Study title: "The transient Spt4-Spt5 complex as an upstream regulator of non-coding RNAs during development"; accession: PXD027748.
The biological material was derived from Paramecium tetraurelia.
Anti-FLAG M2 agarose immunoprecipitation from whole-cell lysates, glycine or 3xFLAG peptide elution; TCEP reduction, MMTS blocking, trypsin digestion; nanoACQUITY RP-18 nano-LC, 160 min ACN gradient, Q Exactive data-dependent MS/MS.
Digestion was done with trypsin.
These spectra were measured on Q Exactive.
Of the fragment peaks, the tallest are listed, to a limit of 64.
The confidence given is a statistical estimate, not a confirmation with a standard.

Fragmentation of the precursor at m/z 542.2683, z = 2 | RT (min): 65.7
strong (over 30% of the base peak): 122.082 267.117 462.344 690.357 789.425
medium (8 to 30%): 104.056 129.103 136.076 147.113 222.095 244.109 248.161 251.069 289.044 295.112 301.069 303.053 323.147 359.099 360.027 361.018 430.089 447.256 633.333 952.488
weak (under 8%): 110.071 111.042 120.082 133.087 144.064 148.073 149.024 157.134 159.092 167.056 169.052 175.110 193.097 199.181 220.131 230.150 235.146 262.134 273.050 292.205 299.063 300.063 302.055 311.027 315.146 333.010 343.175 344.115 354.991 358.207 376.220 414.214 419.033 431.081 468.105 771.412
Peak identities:
m/z 129.103: y1-H2O
m/z 136.076: Imm-Y
m/z 147.113: y1
m/z 159.092: Imm-W
m/z 230.150: y2-H2O
m/z 244.109: internal GW
m/z 248.161: y2
m/z 267.117: a2
m/z 295.112: b2
m/z 315.146: internal GWA
m/z 343.175: internal VGW
m/z 358.207: y3-H2O
m/z 376.220: y3
m/z 414.214: internal VGWA
m/z 447.256: y4
m/z 633.333: y5
m/z 690.357: y6
m/z 771.412: y7-H2O
m/z 789.425: y7
m/z 952.488: y8
Possible identities:
* MYVGWAQTK, probability 0.99
PTMs: none
Formula: C50H74N12O13S
Theoretical neutral mass: 1082.5219 Da
Backbone bonds with an ion: 8 of 8
Residues the ladder does not order: none